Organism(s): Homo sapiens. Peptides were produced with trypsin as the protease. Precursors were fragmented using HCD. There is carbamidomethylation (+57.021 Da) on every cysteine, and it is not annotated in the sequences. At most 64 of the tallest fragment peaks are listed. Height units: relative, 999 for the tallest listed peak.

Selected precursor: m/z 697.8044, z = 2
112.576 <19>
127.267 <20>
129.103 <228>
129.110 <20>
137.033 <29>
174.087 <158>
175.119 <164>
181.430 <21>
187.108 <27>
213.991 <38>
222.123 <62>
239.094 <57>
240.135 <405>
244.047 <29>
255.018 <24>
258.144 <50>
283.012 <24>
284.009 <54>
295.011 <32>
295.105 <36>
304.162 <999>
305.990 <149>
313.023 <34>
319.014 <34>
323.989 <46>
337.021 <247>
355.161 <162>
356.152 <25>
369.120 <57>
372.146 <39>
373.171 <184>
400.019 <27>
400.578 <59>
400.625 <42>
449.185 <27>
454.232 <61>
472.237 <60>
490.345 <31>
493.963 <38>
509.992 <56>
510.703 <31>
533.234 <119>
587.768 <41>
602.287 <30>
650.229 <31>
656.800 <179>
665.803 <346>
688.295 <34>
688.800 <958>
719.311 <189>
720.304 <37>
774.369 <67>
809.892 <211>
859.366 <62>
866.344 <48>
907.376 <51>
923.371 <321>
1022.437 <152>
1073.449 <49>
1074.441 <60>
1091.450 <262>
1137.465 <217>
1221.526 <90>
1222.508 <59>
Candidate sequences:
1. EKDVGM(+15.99)WNDER 0.99
PTMs: oxidation on M6
Chemical formula: C57H87N17O22S
Monoisotopic mass: 1393.5932 Da
Precursor mass error: +0.7 ppm
Explained intensity: 64%
Bonds covered: 8 of 10
Species: Homo sapiens
Observed mass: 1393.594 Da
Order not shown by the fragments: E1-K2, N8-D9
Fragment assignments:
- 304.162: y(2)
- 688.800: precursor-H2O²⁺
- 240.135: b(2)-H2O
- 665.803: precursor-CH4SO²⁺
- 923.371: y(7)
- 1091.450: b(9)
- 1137.465: y(9)
- 719.311: y(5)
- 373.171: b(3)
- 175.119: y(1)
- 355.161: b(3)-H2O
- 1022.437: y(8)
- 533.234: y(4)
- 859.366: y(7)-CH4SO
- 454.232: b(4)-H2O
- 472.237: b(4)
- 258.144: b(2)
- 1073.449: b(9)-H2O
- 866.344: y(6)
- 356.152: b(3)-NH3